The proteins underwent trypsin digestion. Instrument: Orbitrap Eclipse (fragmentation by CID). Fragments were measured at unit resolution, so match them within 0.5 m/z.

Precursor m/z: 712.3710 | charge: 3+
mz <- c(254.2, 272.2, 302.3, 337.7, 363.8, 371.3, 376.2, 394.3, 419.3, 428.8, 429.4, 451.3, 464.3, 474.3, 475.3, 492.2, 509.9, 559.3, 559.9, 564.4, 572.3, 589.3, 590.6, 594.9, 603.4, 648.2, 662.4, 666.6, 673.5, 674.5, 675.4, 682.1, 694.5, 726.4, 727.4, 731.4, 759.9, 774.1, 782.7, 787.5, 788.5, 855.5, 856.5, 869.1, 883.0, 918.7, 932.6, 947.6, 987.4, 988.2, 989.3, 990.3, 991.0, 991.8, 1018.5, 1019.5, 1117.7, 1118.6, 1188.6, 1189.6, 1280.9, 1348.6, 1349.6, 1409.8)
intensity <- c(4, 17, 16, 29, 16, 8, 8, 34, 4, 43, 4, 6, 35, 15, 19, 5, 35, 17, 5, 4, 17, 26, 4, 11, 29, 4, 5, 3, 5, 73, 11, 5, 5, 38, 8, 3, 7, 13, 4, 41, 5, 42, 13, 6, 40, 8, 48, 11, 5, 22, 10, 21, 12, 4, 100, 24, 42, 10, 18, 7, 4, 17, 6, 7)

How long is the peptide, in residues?
15 residues long.

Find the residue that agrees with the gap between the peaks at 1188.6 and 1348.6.
Peak-to-peak difference 160.0; matches cysteine (C) with carbamidomethylation, residue mass 160.0.

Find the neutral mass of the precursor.
The neutral mass is 2134.091 Da, from (m/z − 1.00728) × 3.

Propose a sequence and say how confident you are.
(+304.21)-AVQALC(+57.02)AVYEHW(+31.99)VPR - 90%

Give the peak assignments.
254.2 y2-H2O | 272.2 y2 | 302.3 b3++ | 337.7 b4++ | 363.8 y5++ | 371.3 y3 | 376.2 b1 | 394.3 b5++ | 474.3 b6++ | 475.3 b2 | 509.9 y7++ or b7++ | 559.3 y8++ or b8++ | 572.3 y4-NH3 | 589.3 y4 | 594.9 y9++ | 603.4 b3 | 674.5 b4 | 675.4 b4 isotope | 726.4 y5 | 727.4 y5 isotope | 731.4 y11++ | 774.1 b11++ | 787.5 b5 | 788.5 b5 isotope | 855.5 y6 | 856.5 y6 isotope | 883.0 b12++ | 932.6 b13++ | 947.6 b6 | 1018.5 y7 | 1019.5 y7 isotope | 1117.7 b8 or y8 | 1188.6 y9 | 1189.6 y9 isotope | 1348.6 y10 | 1349.6 y10 isotope | 1409.8 b10